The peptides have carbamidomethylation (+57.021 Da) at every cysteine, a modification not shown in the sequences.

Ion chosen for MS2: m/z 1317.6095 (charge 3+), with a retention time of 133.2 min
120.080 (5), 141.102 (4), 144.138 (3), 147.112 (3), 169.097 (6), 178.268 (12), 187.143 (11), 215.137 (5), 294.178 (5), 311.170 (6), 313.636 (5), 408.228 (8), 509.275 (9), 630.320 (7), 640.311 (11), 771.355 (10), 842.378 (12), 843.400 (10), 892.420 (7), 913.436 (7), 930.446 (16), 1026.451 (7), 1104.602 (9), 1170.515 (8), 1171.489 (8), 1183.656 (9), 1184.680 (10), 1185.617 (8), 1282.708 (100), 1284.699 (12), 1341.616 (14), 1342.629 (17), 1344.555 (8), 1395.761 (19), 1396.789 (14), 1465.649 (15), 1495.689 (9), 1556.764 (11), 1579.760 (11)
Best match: TLPAFSVQYHPEANPGPSDSNYLFDDFVAMMTNFK
Match probability: 0.90
Formula: C180H256N42O55S2; Calculated mass: 3949.7968 Da; Mass error: +2.5 ppm; Stretches of unproven order: T1-L2, P3-L23, F24-V28
Interpreted peaks:
147.112 y1
294.178 y2
408.228 y3
509.275 y4
640.311 y5
771.355 y6
842.378 y7
1465.649 y12
215.137 b2
187.143 a2
630.320 internal PAFSVQ
120.080 F immonium

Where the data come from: Species of origin: Staphylococcus aureus. The proteins had been digested by trypsin. Instrument used: Orbitrap Fusion Lumos.